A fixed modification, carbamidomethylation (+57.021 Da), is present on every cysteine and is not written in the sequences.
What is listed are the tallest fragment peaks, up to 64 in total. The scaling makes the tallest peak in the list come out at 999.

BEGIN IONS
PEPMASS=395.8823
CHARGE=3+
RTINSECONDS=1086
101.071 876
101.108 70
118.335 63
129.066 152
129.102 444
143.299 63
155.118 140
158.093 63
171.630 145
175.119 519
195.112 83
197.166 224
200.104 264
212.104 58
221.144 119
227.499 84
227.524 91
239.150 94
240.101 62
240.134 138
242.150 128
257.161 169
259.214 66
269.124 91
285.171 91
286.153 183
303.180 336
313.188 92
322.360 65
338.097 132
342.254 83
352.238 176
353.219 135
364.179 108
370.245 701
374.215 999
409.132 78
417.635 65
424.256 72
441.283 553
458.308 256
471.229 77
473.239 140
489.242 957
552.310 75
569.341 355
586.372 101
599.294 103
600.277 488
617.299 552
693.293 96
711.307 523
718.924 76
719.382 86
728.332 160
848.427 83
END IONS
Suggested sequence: KQIAQQDAQR, 99%
Precursor error: -0.9 ppm
Explained intensity: 72%
From protein: Prohibitin-2 (PHB2, P50085)
Position in protein: 217-226
Protein's organism: Saccharomyces cerevisiae
Specificity: one end was not made by the enzyme
Residues the ladder does not order: K1-Q2
Peak annotations:
101.071: immonium Q
101.108: a1
158.093: y1-NH3
175.119: y1
200.104: internal AQ
221.144: b4²⁺
239.150: b2-H2O
240.134: b2-NH3
242.150: internal QI
257.161: b2
285.171: b5²⁺
286.153: y2-NH3
303.180: y2
313.188: internal QIA
342.254: a3
352.238: b3-H2O
353.219: b3-NH3
364.179: y6-H2O²⁺
370.245: b3
374.215: y3
424.256: b4-NH3
441.283: b4
471.229: y4-H2O
489.242: y4
552.310: b5-NH3
569.341: b5
599.294: y5-H2O
600.277: y5-NH3
617.299: y5
728.332: y6-NH3

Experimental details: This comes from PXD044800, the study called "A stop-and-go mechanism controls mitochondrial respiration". Source organism: Saccharomyces cerevisiae. Recorded for this sample: material: mitochondria. The protease used was trypsin. Spectra were acquired on Orbitrap Exploris 480.